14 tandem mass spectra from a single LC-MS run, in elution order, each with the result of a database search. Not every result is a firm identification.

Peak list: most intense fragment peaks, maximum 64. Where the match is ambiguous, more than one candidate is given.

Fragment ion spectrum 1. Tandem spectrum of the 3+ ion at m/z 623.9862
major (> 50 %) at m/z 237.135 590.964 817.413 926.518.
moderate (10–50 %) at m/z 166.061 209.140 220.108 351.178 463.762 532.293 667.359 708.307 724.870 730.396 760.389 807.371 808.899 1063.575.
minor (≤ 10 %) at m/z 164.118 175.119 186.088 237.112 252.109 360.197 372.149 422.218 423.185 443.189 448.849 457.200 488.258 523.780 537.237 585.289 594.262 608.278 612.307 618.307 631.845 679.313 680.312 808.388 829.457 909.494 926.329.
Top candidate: VHNADAAQHPVK[+114.0429]QANR
Probability: 0.99
Error: +0.7 ppm | Cleavages seen: 14 of 15 | Protein: E3 ubiquitin-protein ligase RAD18 (Rad18, Q9QXK2) | Location: 116-131 | Species: Mus musculus | Neutral mass: 1868.937 Da | Order taken from the database: A14-N15
Fragment ions: 175.119 is y1; 360.197 is y3; 488.258 is y4; 730.396 is y5; 829.457 is y6; 926.518 is y7; 463.762 is y7²⁺; 1063.575 is y8; 532.293 is y8²⁺; 631.845 is y10²⁺; 667.359 is y11²⁺; 724.870 is y12²⁺; 760.389 is y13²⁺; 817.413 is y14²⁺; 590.964 is y15³⁺; 237.135 is b2; 351.178 is b3; 422.218 is b4; 537.237 is b5; 608.278 is b6; 679.313 is b7; 807.371 is b8; 909.494 is y7-NH3; 523.780 is y8-NH3²⁺; 808.899 is y14-NH3²⁺; 209.140 is a2; 618.307 is parent-NH3³⁺; 186.088 is internal NA; 252.109 is internal HN; 372.149 is internal NADA

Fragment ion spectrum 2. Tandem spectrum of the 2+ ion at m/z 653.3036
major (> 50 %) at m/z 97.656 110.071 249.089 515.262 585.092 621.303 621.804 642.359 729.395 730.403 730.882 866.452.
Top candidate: M[+15.9949]EYHTK[+114.0429]NPR
Probability: 0.90
Error: -0.4 ppm | Cleavages seen: 3 of 8 | Protein: Huntingtin-interacting protein 1 (Hip1, Q8VD75) | Location: 150-158 | Species: Mus musculus | Neutral mass: 1304.593 Da | Order taken from the database: M1-E2, T5-R9
Fragment ions: 729.395 is y5; 866.452 is y6; 515.262 is y7²⁺; 249.089 is a2; 621.303 is parent-CH4SO²⁺; 110.071 is H immonium; 621.804 is parent-CH4SO²⁺ M+1

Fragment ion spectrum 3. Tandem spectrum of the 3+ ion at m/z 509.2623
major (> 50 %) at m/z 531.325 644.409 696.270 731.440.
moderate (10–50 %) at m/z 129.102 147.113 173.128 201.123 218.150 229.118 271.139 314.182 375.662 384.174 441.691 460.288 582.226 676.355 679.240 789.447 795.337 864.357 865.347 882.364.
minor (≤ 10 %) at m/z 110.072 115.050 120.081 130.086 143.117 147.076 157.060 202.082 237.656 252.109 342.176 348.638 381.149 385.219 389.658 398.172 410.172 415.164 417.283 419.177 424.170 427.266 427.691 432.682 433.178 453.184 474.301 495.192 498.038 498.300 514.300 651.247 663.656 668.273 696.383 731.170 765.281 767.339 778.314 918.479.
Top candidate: SNNHENVSLAK[+114.0429]AK
Probability: 0.99
Error: +0.4 ppm | Cleavages seen: 10 of 12 | Protein: YTH domain-containing protein 1 (Ythdc1, E9Q5K9) | Location: 363-375 | Species: Mus musculus | Neutral mass: 1524.765 Da | Order taken from the database: S1-N2, N3-H4
Fragment ions: 147.113 is y1; 218.150 is y2; 460.288 is y3; 531.325 is y4; 644.409 is y5; 731.440 is y6; 202.082 is b2; 453.184 is b4; 582.226 is b5; 696.270 is b6; 348.638 is b6²⁺; 795.337 is b7; 398.172 is b7²⁺; 882.364 is b8; 441.691 is b8²⁺; 129.102 is y1-H2O; 130.086 is y1-NH3; 201.123 is y2-NH3; 514.300 is y4-NH3; 679.240 is b6-NH3; 778.314 is b7-NH3; 389.658 is b7-NH3²⁺; 864.357 is b8-H2O; 865.347 is b8-NH3; 432.682 is b8-H2O²⁺; 433.178 is b8-NH3²⁺; 668.273 is a6; 767.339 is a7; 252.109 is internal NH; 314.182 is internal AK[+114.0429]; 381.149 is internal NHE; 385.219 is internal AK[+114.0429]A; 427.266 is internal LAK[+114.0429]; 495.192 is internal NNHE; 498.300 is internal LAK[+114.0429]A; 110.072 is H immonium

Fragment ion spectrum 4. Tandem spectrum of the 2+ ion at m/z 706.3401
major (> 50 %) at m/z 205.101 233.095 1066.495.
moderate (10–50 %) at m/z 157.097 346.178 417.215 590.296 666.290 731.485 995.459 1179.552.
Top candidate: TMLASK[+114.0429]SSEESK
Probability: 0.90
Error: -0.3 ppm | Cleavages seen: 4 of 11 | Protein: Dedicator of cytokinesis protein 2 (Dock2, Q8C3J5) | Location: 1807-1818 | Species: Mus musculus | Neutral mass: 1410.666 Da | Order taken from the database: T1-M2, S5-K6, S7-K12
Fragment ions: 666.290 is y6; 995.459 is y8; 1066.495 is y9; 590.296 is y10²⁺; 233.095 is b2; 346.178 is b3; 417.215 is b4; 205.101 is a2

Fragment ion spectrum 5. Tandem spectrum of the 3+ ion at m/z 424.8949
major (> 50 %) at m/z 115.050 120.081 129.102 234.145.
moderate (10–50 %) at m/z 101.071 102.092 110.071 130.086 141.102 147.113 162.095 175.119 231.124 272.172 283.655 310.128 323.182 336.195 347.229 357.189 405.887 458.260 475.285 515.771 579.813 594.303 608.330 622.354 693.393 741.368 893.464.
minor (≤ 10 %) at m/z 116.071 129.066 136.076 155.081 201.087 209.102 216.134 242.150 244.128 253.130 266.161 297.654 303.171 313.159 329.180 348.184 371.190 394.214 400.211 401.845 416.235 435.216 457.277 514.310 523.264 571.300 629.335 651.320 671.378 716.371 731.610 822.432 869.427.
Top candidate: K[+114.0429]HAEAFQISK
Probability: 0.99
Error: +0.5 ppm | Cleavages seen: 9 of 9 | Protein: Maestro heat-like repeat-containing protein family member 1 (Mroh1, E0CZ22) | Location: 276-285 | Species: Mus musculus | Neutral mass: 1271.663 Da | Order taken from the database: none
Fragment ions: 147.113 is y1; 234.145 is y2; 347.229 is y3; 475.285 is y4; 622.354 is y5; 693.393 is y6; 822.432 is y7; 893.464 is y8; 515.771 is y9²⁺; 651.320 is b5; 129.102 is y1-H2O; 130.086 is y1-NH3; 216.134 is y2-H2O; 457.277 is y4-H2O; 458.260 is y4-NH3; 303.171 is y5-NH3²⁺; 329.180 is internal QIS; 101.071 is Q immonium; 110.071 is H immonium; 120.081 is F immonium

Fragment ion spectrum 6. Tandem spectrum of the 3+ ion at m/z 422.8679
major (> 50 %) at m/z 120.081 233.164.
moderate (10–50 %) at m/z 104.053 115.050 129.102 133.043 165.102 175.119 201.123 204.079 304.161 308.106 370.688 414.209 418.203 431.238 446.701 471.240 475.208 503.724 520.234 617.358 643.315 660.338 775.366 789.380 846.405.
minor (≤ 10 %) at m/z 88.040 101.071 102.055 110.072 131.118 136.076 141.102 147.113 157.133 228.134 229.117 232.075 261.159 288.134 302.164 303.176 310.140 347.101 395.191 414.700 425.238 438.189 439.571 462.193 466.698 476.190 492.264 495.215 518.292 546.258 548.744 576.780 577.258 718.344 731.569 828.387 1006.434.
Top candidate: LFC[+57.0215]ADK[+114.0429]NER
Probability: 0.99
Error: -0.3 ppm | Cleavages seen: 8 of 8 | Protein: Protein argonaute-1 (Ago1, Q8CJG1) | Location: 713-721 | Species: Mus musculus | Neutral mass: 1265.582 Da | Order taken from the database: none
Fragment ions: 175.119 is y1; 304.161 is y2; 418.203 is y3; 660.338 is y4; 775.366 is y5; 846.405 is y6; 1006.434 is y7; 503.724 is y7²⁺; 577.258 is y8²⁺; 261.159 is b2; 643.315 is y4-NH3; 828.387 is y6-H2O; 414.700 is y6-H2O²⁺; 233.164 is a2; 204.079 is internal C[+57.0215]A-CO; 232.075 is internal C[+57.0215]A; 308.106 is internal FC[+57.0215]; 347.101 is internal C[+57.0215]AD; 88.040 is D immonium; 102.055 is E immonium; 120.081 is F immonium; 133.043 is C(cam) immonium

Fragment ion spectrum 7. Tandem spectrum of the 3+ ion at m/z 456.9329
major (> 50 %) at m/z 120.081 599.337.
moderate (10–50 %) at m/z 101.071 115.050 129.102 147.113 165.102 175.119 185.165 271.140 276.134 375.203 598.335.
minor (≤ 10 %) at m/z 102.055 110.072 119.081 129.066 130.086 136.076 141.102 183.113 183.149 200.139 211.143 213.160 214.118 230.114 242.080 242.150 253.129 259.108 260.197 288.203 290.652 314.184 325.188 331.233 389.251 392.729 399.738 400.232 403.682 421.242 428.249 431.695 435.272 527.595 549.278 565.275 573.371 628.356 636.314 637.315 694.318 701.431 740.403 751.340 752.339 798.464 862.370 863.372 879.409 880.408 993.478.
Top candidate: IPLNTEQK[+114.0429]ALK
Probability: 0.90
Error: -0.3 ppm | Cleavages seen: 7 of 10 | Protein: Nuclear pore complex protein Nup85 (Nup85, Q8R480) | Location: 442-452 | Species: Mus musculus | Neutral mass: 1367.777 Da | Order taken from the database: L3-E6
Fragment ions: 147.113 is y1; 260.197 is y2; 331.233 is y3; 573.371 is y4; 701.431 is y5; 628.356 is y10²⁺; 211.143 is b2; 129.102 is y1-H2O; 130.086 is y1-NH3; 421.242 is b4-NH3; 183.149 is a2; 101.071 is Q immonium; 102.055 is E immonium

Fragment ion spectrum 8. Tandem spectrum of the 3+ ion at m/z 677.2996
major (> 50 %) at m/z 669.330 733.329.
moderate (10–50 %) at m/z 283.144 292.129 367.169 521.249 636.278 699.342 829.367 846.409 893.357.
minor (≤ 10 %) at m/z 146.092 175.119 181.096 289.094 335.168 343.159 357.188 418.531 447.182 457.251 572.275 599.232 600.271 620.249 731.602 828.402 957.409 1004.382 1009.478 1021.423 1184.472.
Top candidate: NK[+114.0429]NEVFYQC[+57.0215]PDQM[+15.9949]AR
Probability: 0.99
Error: -0.6 ppm | Cleavages seen: 10 of 14 | Protein: F-box only protein 3 (Fbxo3, Q9DC63) | Location: 217-231 | Species: Mus musculus | Neutral mass: 2028.877 Da | Order taken from the database: N1-K2, N3-E4, Q12-A14
Fragment ions: 175.119 is y1; 521.249 is y4; 636.278 is y5; 733.329 is y6; 367.169 is y6²⁺; 893.357 is y7; 447.182 is y7²⁺; 1021.423 is y8; 1184.472 is y9; 357.188 is b2; 600.271 is b4; 699.342 is b5; 846.409 is b6; 1009.478 is b7; 457.251 is y4-CH4SO; 669.330 is y6-CH4SO; 335.168 is y6-CH4SO²⁺; 829.367 is y7-CH4SO; 1004.382 is y8-NH3; 292.129 is b4-NH3²⁺; 828.402 is b6-H2O; 572.275 is a4; 289.094 is internal QC[+57.0215]; 343.159 is internal NEV; 599.232 is internal FYQC[+57.0215]

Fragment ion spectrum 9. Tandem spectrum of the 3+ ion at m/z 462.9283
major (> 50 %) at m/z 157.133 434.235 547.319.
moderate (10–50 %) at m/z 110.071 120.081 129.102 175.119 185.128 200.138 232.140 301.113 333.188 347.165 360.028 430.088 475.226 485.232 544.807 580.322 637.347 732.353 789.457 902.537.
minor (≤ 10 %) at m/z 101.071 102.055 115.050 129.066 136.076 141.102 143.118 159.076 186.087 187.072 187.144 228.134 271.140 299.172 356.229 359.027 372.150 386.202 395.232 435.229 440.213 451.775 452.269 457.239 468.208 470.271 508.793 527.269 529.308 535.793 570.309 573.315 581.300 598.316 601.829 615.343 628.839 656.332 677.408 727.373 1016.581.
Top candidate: LAGENLK[+114.0429]LTTGR
Probability: 0.99
Error: +0.3 ppm | Cleavages seen: 11 of 11 | Protein: DDB1- and CUL4-associated factor 12 (Dcaf12, Q8BGZ3) | Location: 387-398 | Species: Mus musculus | Neutral mass: 1385.763 Da | Order taken from the database: none
Fragment ions: 175.119 is y1; 232.140 is y2; 333.188 is y3; 434.235 is y4; 547.319 is y5; 789.457 is y6; 395.232 is y6²⁺; 902.537 is y7; 451.775 is y7²⁺; 1016.581 is y8; 508.793 is y8²⁺; 573.315 is y9²⁺; 601.829 is y10²⁺; 637.347 is y11²⁺; 185.128 is b2; 485.232 is b5; 598.316 is b6; 529.308 is y5-H2O; 628.839 is y11-NH3²⁺; 468.208 is b5-NH3; 157.133 is a2; 457.239 is a5; 101.071 is internal AG-CO; 129.066 is internal AG; 159.076 is internal TG; 187.072 is internal GE; 200.138 is internal NL-CO; 228.134 is internal NL; 301.113 is internal GEN; 356.229 is internal LK[+114.0429]; 372.150 is internal AGEN; 470.271 is internal NLK[+114.0429]; 102.055 is E immonium

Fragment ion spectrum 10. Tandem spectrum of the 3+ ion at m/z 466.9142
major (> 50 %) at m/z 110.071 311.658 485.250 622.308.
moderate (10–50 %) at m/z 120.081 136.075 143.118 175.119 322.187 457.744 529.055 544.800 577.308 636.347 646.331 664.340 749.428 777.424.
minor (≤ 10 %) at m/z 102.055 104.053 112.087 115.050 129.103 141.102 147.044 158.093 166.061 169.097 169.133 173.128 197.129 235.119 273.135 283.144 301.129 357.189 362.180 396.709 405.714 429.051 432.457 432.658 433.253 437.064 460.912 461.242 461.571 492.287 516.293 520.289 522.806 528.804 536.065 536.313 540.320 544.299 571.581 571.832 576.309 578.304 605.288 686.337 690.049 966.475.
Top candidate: [-17.0265]-QPK[+114.0429]RGLC[+57.0215]SSLR
Probability: 0.50
Neutral mass: 1397.721 Da
Fragment ions: 175.119 is y1; 622.308 is y5; 311.658 is y5²⁺; 396.709 is y7²⁺; 664.340 is b5; 777.424 is b6; 158.093 is y1-NH3; 646.331 is b5-H2O; 460.912 is parent-H2O³⁺; 461.242 is parent-NH3³⁺; 112.087 is R-NH3 immonium

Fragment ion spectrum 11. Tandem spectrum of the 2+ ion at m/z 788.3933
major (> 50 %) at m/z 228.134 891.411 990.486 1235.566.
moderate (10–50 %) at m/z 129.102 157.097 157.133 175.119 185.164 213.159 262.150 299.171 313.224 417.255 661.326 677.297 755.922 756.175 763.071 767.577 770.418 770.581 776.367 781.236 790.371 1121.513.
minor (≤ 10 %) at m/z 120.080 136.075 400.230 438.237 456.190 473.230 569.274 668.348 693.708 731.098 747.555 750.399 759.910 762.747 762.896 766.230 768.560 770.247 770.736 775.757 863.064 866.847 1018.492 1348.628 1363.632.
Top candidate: GVAINMVTEEDK[+114.0429]R
Probability: 0.99
Error: -0.1 ppm | Cleavages seen: 10 of 12 | Protein: Eukaryotic initiation factor 4A-I (Eif4a1, P60843) | Location: 370-382 | Species: Mus musculus | Neutral mass: 1574.772 Da | Order taken from the database: G1-V2, E10-D11
Fragment ions: 175.119 is y1; 417.255 is y2; 661.326 is y4; 790.371 is y5; 891.411 is y6; 990.486 is y7; 1121.513 is y8; 1235.566 is y9; 157.097 is b2; 228.134 is b3; 400.230 is y2-NH3; 438.237 is b5-NH3; 569.274 is b6-NH3; 668.348 is b7-NH3; 129.102 is a2; 299.171 is internal AIN

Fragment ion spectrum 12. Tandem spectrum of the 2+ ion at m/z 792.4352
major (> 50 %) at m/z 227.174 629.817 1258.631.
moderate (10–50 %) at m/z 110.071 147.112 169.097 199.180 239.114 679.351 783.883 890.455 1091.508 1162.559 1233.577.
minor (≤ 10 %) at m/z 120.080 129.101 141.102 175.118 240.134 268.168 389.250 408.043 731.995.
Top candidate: LLVPAAEGEDSLK[+114.0429]K
Probability: 0.90
Error: -0.5 ppm | Cleavages seen: 5 of 13 | Protein: KH domain-containing RNA-binding protein QKI (Qki, Q9QYS9) | Location: 178-191 | Species: Mus musculus | Neutral mass: 1582.856 Da | Order taken from the database: P4-E7, G8-L12
Fragment ions: 147.112 is y1; 389.250 is y2; 890.455 is y7; 1258.631 is y11; 629.817 is y11²⁺; 679.351 is y12²⁺; 227.174 is b2; 129.101 is y1-H2O; 199.180 is a2; 141.102 is internal PA-CO; 169.097 is internal PA; 240.134 is internal PAA

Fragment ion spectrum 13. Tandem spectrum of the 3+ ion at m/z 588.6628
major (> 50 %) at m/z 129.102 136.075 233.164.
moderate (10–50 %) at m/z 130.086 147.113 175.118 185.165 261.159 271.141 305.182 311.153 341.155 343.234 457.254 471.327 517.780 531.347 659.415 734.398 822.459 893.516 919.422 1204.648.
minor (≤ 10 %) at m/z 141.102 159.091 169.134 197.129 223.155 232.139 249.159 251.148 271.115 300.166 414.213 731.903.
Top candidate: FIGK[+114.0429]PDVAYQLISAK
Probability: 0.99
Error: +2.7 ppm | Cleavages seen: 8 of 14 | Protein: Synaptosomal-associated protein 47 (Snap47, Q8R570) | Location: 271-285 | Species: Mus musculus | Neutral mass: 1762.967 Da | Order taken from the database: F1-I2, G3-K4, P5-V7, S13-A14
Fragment ions: 147.113 is y1; 305.182 is y3; 531.347 is y5; 659.415 is y6; 822.459 is y7; 893.516 is y8; 1204.648 is y11; 261.159 is b2; 129.102 is y1-H2O; 130.086 is y1-NH3; 300.166 is b3-H2O; 233.164 is a2; 136.075 is Y immonium

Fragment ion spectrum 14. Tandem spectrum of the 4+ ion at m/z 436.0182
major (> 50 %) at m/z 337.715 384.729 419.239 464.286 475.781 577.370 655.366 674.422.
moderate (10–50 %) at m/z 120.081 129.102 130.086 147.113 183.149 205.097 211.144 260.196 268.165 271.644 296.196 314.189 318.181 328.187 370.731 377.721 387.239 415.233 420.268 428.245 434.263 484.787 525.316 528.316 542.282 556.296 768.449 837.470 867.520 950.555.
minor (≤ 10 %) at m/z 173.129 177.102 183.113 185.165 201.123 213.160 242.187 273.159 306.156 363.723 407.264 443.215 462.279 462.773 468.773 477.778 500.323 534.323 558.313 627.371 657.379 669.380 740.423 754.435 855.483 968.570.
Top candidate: LPAHHVIVTVPLGFLK
Probability: 0.99
Error: -0.8 ppm | Cleavages seen: 13 of 15 | Protein: Peroxisomal N(1)-acetyl-spermine/spermidine oxidase (Paox, Q8C0L6) | Location: 271-286 | Species: Mus musculus | Neutral mass: 1740.044 Da | Order taken from the database: L1-P2, A3-H4
Fragment ions: 147.113 is y1; 260.196 is y2; 407.264 is y3; 464.286 is y4; 577.370 is y5; 674.422 is y6; 337.715 is y6²⁺; 211.144 is b2; 419.239 is b4; 556.296 is b5; 655.366 is b6; 328.187 is b6²⁺; 768.449 is b7; 384.729 is b7²⁺; 867.520 is b8; 434.263 is b8²⁺; 968.570 is b9; 484.787 is b9²⁺; 534.323 is b10²⁺; 129.102 is y1-H2O; 130.086 is y1-NH3; 242.187 is y2-H2O; 950.555 is b9-H2O; 475.781 is b9-H2O²⁺; 525.316 is b10-H2O²⁺; 183.149 is a2; 627.371 is a6; 173.129 is internal VT-CO; 177.102 is internal GF-CO; 183.113 is internal VT-H2O; 185.165 is internal VI-CO; 201.123 is internal VT; 205.097 is internal GF; 213.160 is internal VI; 268.165 is internal PLG; 306.156 is internal PAH; 318.181 is internal LGF; 415.233 is internal PLGF; 443.215 is internal PAHH; 528.316 is internal PLGFL; 542.282 is internal PAHHV; 120.081 is F immonium

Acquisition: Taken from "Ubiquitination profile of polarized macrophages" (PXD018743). organism=Mus musculus. Sample conditions: material: macrophages; treatment: interleukin-4; extract: K-ε-GG ubiquitin remnant peptide enrichment. Proteolysis was carried out with trypsin. Precursors were fragmented using HCD; instrument: Q Exactive.